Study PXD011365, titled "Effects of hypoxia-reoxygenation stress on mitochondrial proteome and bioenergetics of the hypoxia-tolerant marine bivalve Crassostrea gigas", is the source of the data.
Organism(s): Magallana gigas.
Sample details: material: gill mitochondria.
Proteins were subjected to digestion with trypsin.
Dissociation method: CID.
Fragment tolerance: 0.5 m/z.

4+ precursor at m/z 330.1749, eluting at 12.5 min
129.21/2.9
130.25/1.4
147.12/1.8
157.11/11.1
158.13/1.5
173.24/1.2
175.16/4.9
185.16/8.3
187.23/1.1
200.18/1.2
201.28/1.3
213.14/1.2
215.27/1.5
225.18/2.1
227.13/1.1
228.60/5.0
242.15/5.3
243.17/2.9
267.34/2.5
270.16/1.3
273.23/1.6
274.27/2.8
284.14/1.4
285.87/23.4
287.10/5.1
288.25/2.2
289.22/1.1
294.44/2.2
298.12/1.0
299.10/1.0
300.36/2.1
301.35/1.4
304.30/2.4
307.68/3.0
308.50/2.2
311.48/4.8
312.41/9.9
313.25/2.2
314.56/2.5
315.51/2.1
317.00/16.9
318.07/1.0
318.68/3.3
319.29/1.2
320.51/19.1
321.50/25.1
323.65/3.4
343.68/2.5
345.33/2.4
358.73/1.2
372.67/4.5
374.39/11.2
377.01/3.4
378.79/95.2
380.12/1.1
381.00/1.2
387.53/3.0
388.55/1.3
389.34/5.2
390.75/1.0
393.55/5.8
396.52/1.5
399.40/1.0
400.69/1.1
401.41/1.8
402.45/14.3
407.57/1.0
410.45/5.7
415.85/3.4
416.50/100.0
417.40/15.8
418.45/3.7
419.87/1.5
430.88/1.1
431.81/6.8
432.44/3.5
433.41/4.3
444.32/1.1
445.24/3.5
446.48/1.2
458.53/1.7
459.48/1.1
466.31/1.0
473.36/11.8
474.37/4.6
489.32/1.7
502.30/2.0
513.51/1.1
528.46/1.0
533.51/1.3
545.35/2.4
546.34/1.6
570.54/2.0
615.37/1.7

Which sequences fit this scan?
ALRDDDVTKER
Confidence in the match: 99%

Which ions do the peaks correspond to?
  157.11 a2 or y1-H2O
  175.16 y1
  185.16 b2
  304.30 y2
  317.00 y5^2+
  374.39 y6^2+
  378.79 y9^3+
  416.50 y10^3+

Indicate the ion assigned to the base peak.
The ion y10^3+ gives the peak at m/z 416.50; it corresponds to the last 10 residues (LRDDDVTKER), charge 3+.